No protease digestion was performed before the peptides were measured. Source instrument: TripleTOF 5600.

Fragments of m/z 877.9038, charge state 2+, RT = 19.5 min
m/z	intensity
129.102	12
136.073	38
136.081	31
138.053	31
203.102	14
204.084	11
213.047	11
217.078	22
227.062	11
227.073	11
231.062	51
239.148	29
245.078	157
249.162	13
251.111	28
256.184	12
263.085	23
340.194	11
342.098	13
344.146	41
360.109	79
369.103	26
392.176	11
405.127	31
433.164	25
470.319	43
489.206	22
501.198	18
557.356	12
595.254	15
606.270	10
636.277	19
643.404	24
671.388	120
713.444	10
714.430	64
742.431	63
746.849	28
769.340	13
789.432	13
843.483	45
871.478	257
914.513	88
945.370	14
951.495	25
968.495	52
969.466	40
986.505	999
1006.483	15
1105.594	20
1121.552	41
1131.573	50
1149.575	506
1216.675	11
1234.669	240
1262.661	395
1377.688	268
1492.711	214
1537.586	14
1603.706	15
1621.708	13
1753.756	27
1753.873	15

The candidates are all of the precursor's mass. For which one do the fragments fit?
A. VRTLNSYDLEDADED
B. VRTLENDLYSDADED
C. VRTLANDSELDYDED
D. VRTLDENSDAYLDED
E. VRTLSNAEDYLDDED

VRTLSNAEDYLDDED, choice E. Counting the matched b and y ions gives 8 for A, 7 for B, 8 for C, 7 for D and 13 for E.

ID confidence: confident, 99%
Assignments: {"136.073": "immonium Y", "231.062": "internal DD", "239.148": "b2-NH3", "245.078": "y2-H2O", "256.184": "b2", "263.085": "y2", "340.194": "b3-NH3", "344.146": "internal LDD", "360.109": "y3-H2O", "470.319": "b4", "557.356": "b5", "643.404": "a6", "671.388": "b6", "714.430": "a7", "742.431": "b7", "746.849": "b13++", "843.483": "a8", "871.478": "b8", "968.495": "b9-H2O", "969.466": "b9-NH3", "986.505": "b9", "1131.573": "b10-H2O", "1149.575": "b10", "1234.669": "a11", "1262.661": "b11", "1377.688": "b12", "1492.711": "b13"}